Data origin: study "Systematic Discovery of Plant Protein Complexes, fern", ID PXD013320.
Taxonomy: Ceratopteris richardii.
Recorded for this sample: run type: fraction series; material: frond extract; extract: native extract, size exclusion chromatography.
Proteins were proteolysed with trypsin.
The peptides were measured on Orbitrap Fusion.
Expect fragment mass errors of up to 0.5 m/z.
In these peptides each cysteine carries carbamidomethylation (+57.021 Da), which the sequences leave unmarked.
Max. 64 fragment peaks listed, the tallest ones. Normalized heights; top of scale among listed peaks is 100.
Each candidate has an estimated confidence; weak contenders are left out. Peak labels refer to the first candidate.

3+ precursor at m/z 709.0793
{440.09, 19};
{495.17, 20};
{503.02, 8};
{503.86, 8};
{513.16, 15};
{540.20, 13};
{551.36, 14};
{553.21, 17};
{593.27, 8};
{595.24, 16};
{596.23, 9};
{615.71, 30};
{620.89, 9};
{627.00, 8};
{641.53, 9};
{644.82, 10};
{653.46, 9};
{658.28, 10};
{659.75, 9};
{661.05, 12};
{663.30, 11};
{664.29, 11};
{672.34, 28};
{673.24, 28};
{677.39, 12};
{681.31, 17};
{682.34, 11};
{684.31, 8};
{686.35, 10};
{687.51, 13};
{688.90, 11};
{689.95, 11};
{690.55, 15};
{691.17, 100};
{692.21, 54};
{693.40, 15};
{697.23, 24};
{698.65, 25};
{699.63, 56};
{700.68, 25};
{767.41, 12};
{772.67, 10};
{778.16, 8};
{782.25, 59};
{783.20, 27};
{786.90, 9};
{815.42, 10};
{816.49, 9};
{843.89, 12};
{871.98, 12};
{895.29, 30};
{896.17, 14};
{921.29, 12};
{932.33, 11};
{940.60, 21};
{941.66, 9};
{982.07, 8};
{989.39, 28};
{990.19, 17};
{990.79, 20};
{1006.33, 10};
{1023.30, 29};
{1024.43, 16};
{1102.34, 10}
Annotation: 440.09 (y4+); 495.17 (b5+ or b11++); 553.21 (y5+); 615.71 (b13++); 672.34 (b14++); 681.31 (y6+); 691.17 (b7+); 692.21 (b7+ isotope); 767.41 (y15++); 782.25 (y7+); 783.20 (y7+ isotope); 786.90 (b16++); 871.98 (b18++); 895.29 (y8+); 896.17 (y8+ isotope); 932.33 (b10+); 940.60 (b19++); 989.39 (b11+)
Sequence: AGRPIPVPGSGLQITQLGHVK
Estimated confidence: 99%
Competing matches: none
Modified residues: none
Calculated monoisotopic mass: 2124.2168 Da
Precursor error: -0.3 ppm
Cleavages seen: 11 of 20
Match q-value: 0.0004
Stretches of unproven order: A1-P6, P8-S10, L12-Q13, V20-K21